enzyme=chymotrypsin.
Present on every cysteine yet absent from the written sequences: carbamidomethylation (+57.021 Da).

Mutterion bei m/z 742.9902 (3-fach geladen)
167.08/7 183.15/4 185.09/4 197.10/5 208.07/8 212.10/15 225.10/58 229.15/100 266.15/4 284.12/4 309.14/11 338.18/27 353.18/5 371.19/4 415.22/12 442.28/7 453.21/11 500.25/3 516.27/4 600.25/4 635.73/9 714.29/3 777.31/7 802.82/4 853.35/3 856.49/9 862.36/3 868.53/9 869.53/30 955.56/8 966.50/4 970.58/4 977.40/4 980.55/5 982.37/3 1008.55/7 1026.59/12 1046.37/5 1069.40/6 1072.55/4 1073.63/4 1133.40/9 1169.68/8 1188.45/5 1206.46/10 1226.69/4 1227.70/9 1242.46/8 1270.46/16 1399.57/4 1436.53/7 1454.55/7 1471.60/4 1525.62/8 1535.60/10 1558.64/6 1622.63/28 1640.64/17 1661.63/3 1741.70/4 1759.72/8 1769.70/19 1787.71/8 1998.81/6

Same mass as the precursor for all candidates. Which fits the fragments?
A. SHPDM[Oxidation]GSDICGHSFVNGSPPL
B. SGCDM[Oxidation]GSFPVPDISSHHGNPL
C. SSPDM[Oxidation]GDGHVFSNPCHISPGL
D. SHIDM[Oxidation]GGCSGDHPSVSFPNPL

Which one? D, SHIDM[Oxidation]GGCSGDHPSVSFPNPL. Compare the matched b and y ions: 3 for A, 2 for B, 2 for C and 14 for D.

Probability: 99%
Peak assignments: 229.15 is y2 | 225.10 is b2 | 338.18 is b3 | 453.21 is b4 | 600.25 is b5 | 714.29 is b7 | 1133.40 is b11 | 1270.46 is b12 | 635.73 is b12²⁺ | 1454.55 is b14 | 777.31 is b15²⁺ | 1640.64 is b16 | 1787.71 is b17 | 1998.81 is b19 | 1069.40 is b11-CH4SO | 1206.46 is b12-CH4SO | 1436.53 is b14-H2O | 1535.60 is b15-H2O | 1622.63 is b16-H2O | 1769.70 is b17-H2O | 197.10 is a2 | 1242.46 is a12 | 1759.72 is a17 | 167.08 is internal PS-H2O | 185.09 is internal PS | 212.10 is internal PN | 371.19 is internal PSVS